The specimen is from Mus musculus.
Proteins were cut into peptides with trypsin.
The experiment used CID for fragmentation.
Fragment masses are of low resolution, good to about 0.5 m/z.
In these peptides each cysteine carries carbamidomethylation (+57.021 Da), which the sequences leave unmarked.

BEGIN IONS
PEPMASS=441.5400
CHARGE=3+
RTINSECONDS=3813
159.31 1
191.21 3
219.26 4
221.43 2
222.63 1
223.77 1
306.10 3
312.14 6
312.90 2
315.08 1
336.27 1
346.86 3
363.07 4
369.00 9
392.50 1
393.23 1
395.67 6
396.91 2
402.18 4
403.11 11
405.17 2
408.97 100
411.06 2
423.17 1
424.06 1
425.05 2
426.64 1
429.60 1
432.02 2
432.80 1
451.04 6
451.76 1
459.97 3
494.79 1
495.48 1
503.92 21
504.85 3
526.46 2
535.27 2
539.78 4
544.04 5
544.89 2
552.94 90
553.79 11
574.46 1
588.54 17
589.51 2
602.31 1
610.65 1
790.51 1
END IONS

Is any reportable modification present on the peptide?
Yes. The peptide carries the following: phosphorylation on S5.

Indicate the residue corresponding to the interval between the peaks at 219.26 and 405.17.
The interval measures 185.91 and matches tryptophan (W), residue mass 186.08.

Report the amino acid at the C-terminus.
That is arginine (R).

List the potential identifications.
FAWQS[Phospho]PTIHR
Estimated confidence: 95%
Competing matches: none found

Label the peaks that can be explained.
| m/z | ion |
|---|---|
| 408.97 | precursor-H3PO4³⁺ |
| 552.94 | y8²⁺ |
| 503.92 | y8-H3PO4²⁺ |
| 588.54 | y9²⁺ |
| 369.00 | y8³⁺ |
| 395.67 | y6²⁺ |
| 219.26 | b2 |
| 191.21 | a2 |
| 346.86 | y6-H3PO4²⁺ |
| 459.97 | y7²⁺ |
| 425.05 | y3 |
| 405.17 | b3 |

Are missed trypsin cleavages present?
Missed cleavages: none.